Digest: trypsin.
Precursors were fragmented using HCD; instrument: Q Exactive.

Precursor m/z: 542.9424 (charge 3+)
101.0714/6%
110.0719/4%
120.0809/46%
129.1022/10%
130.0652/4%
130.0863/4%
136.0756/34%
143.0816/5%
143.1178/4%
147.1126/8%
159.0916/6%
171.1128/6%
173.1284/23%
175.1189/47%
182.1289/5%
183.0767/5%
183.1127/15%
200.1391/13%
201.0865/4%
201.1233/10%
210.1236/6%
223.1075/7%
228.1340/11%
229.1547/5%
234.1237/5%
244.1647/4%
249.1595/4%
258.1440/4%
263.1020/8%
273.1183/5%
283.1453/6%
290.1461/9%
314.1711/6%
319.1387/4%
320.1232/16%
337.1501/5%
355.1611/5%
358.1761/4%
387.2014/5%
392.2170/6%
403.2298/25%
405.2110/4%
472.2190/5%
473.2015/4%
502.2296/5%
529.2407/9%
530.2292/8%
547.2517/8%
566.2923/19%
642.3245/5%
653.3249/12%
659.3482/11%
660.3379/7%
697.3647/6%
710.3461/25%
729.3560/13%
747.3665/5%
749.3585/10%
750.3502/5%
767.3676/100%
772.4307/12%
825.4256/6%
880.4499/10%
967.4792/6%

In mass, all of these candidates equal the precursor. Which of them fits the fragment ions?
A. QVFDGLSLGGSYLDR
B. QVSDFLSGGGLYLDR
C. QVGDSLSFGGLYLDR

Best fit: A

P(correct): 99%
Annotated peaks:
767.3676,y(7)
175.1189,y(1)
120.0809,Imm-F
136.0756,Imm-Y
710.3461,y(6)
403.2298,y(3)
173.1284,int. LS-CO
566.2923,y(4)
320.1232,int. FDG
183.1127,int. LS-H2O
729.3560,b(7)-H2O
200.1391,a(2)
653.3249,y(5)
228.1340,b(2)
880.4499,y(8)
201.1233,int. LS
749.3585,y(7)-H2O
529.2407,b(5)-H2O
290.1461,y(2)
263.1020,int. FD
547.2517,b(5)
530.2292,b(5)-NH3
660.3379,b(6)
967.4792,y(9)
210.1236,b(2)-H2O
171.1128,int. GL
101.0714,a(1)
747.3665,b(7)
273.1183,y(2)-NH3
642.3245,b(6)-H2O
472.2190,b(4)-H2O
258.1440,int. GLS
143.1178,int. GL-CO
473.2015,b(4)-NH3
358.1761,b(3)-NH3